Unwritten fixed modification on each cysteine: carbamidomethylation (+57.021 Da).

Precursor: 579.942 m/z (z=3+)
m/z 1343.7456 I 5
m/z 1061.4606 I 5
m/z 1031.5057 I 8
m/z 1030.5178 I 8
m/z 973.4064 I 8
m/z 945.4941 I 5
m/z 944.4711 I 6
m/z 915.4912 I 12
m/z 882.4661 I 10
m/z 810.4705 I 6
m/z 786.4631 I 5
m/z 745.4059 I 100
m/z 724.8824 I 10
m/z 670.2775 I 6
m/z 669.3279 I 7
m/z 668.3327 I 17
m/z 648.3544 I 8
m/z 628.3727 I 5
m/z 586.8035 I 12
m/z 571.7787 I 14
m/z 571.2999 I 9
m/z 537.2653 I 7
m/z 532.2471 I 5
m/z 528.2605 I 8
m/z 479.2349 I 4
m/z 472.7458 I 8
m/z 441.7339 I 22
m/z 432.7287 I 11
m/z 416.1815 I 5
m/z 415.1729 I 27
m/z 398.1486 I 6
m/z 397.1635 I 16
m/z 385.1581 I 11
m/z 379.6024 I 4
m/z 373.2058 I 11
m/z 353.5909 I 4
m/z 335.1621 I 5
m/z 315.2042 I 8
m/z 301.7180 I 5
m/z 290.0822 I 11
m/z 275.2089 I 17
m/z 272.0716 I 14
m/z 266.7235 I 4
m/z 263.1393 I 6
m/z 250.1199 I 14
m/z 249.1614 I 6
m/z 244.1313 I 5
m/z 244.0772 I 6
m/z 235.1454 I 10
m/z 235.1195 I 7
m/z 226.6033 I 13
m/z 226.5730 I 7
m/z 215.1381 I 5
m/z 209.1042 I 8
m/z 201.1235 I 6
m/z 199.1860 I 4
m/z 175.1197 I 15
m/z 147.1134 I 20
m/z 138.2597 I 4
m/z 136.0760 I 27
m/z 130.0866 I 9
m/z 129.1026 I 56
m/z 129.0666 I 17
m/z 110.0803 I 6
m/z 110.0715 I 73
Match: ECIYVEPDREGDKK - high, 99%
Modifications: only the fixed ones
Elemental formula: C73H116N20O27S
Calculated monoisotopic mass: 1736.8039 Da
Share of listed intensity explained: 31%
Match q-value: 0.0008
Neutral mass: 1736.804 Da
Identified fragments:
147.1134	y1
275.2089	y2
472.7458	y8^2
537.2653	y9^2
586.8035	y10^2
668.3327	y11^2
724.8824	y12^2
290.0822	b2
129.1026	y1-H2O
130.0866	y1-NH3
373.2058	y3-NH3
528.2605	y9-H2O^2
272.0716	b2-H2O
385.1581	b3-H2O
670.2775	int(PDREGD)
136.0760	immonium Y

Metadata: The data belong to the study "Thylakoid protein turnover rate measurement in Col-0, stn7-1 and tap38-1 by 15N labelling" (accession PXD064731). The sample derives from Arabidopsis thaliana. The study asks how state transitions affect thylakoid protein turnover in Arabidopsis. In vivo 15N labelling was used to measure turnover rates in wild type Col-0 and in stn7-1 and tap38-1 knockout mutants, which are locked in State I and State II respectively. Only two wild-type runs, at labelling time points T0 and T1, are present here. Thylakoid proteins reduced (TCEP), alkylated (iodoacetamide), trypsin in-solution digest, C18 desalting; nano-LC (Ultimate 3000, PepMap C18) on Orbitrap Exploris 240 with a long acetonitrile gradient; 15N metabolic labelling for turnover. Conditions of this sample: strain: Col-0; genotype: wild type; treatment: 15N metabolic labelling. The proteins underwent trypsin digestion. Spectra were acquired by HCD fragmentation; the instrument was Orbitrap Exploris 240.